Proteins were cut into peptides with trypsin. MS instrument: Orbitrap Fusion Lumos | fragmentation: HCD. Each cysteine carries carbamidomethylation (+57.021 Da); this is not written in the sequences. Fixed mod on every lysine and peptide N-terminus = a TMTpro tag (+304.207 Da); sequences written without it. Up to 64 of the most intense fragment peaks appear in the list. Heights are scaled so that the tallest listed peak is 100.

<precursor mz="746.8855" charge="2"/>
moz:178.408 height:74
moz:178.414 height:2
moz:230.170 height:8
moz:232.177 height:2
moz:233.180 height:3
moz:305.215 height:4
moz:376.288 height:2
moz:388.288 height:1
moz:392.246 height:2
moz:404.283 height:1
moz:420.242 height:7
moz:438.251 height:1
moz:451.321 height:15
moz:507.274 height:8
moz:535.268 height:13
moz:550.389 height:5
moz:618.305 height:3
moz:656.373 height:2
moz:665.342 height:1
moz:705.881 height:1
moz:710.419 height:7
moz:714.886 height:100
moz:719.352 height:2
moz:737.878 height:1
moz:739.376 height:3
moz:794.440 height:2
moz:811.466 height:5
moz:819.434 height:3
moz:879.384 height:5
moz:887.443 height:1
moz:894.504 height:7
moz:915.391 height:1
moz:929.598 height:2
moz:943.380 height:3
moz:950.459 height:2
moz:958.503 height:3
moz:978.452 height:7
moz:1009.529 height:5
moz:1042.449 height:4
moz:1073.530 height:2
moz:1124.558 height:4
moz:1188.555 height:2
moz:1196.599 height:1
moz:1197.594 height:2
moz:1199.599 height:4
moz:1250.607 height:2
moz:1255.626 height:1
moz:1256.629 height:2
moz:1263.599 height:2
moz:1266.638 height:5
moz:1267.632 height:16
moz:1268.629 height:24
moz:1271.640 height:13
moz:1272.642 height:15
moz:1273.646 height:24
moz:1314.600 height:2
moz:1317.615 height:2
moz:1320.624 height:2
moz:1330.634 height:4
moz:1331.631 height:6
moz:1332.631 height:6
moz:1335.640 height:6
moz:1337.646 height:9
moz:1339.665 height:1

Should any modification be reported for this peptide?
Yes, the peptide is modified: oxidation on M3.

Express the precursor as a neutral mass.
1491.756 Da, which is the difference m/z − 1.00728 multiplied by 2.

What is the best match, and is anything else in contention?
* DDM[+15.9949]TCVK	99%

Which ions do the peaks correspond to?
714.886 precursor-CH4SO^2, 451.321 y1, 535.268 b2, 507.274 a2, 710.419 y3, 420.242 b1, 894.504 y5-CH4SO, 978.452 b6-CH4SO, 879.384 b5-CH4SO, 811.466 y4, 1009.529 y6-CH4SO, 550.389 y2, 305.215 tag ion, 1042.449 b6, 618.305 b3-CH4SO, 943.380 b5, 958.503 y5, 392.246 a1, 1073.530 y6, 719.352 b4-CH4SO, 794.440 y4-NH3, 737.878 precursor-H2O^2, 915.391 a5

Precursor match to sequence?
That is an error of +0.4 ppm, since the calculated m/z is 746.8852.

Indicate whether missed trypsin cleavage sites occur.
No, none.

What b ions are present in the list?
b1, b2, b5 and b6.

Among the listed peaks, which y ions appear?
y1, y2, y3, y4, y5 and y6.